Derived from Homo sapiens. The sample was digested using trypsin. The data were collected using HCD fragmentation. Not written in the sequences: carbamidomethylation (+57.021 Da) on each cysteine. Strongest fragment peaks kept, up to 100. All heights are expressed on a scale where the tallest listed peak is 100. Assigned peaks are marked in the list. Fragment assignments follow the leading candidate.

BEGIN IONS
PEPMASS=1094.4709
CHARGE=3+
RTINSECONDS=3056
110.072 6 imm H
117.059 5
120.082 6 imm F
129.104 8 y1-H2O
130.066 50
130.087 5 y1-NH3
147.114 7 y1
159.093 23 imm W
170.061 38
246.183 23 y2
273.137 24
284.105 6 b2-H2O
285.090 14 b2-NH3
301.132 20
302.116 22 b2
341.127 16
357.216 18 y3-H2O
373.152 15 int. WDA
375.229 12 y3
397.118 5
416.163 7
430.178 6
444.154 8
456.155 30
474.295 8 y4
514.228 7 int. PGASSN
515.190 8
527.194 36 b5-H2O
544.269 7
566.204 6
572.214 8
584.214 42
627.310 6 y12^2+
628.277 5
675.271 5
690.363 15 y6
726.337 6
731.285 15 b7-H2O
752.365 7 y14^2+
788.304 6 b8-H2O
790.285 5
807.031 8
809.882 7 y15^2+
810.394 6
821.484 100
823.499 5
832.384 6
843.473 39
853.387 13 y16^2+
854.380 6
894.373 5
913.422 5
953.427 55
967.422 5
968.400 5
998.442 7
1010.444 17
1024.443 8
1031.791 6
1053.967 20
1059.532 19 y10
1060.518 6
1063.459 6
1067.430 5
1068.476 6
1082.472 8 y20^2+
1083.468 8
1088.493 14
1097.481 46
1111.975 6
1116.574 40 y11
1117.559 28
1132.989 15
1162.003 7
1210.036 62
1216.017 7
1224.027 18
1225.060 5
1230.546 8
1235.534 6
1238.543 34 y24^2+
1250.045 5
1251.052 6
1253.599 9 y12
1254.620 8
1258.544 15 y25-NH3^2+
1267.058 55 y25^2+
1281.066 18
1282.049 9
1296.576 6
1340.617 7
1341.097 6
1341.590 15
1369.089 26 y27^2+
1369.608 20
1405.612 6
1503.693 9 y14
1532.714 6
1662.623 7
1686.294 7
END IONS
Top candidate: N(deam)WDAGFGGPGASSNPCSDSYHGPSANSEVEVK
How sure: 0.80
Alternative assignments: NWDAGFGGPGASSNPCSDSYHGPSANSEVEVK as its M+1 isotope (confidence 0.15)
A deamidated peptide is hard to tell from a heavier isotope of the unmodified one.
Protein's organism: Homo sapiens